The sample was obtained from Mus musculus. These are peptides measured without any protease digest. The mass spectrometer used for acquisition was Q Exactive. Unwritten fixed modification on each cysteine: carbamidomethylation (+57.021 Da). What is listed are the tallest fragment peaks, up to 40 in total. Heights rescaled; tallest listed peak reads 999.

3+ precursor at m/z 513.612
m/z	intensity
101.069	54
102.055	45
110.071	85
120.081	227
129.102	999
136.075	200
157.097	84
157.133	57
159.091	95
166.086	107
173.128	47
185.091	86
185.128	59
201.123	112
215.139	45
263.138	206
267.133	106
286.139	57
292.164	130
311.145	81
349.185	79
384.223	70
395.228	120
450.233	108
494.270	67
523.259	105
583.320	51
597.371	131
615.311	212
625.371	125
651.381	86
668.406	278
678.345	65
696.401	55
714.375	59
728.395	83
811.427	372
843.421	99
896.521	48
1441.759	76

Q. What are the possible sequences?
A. PSAKQLADIGYKTF
Probability: 0.99

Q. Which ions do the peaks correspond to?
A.
immonium Q 101.069
immonium F 120.081
immonium Y 136.075
a2 157.097
internal LA-CO 157.133
y1 166.086
b2 185.091
internal LA 185.128
y2 267.133
internal DIG 286.139
internal YK 292.164
internal GYK 349.185
b4 384.223
y3 395.228
internal GYKT 450.233
b5-H2O 494.270
y5 615.311
a7 668.406
b7 696.401
y6 728.395
b8 811.427
y7 843.421
y13 1441.759

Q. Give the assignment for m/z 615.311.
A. m/z 615.311 corresponds to y5, i.e. the last 5 residues (GYKTF), charge 1+.

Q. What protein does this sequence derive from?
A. Cytochrome c oxidase assembly protein COX14 (Cox14, Q8BH51), residues 2 to 15.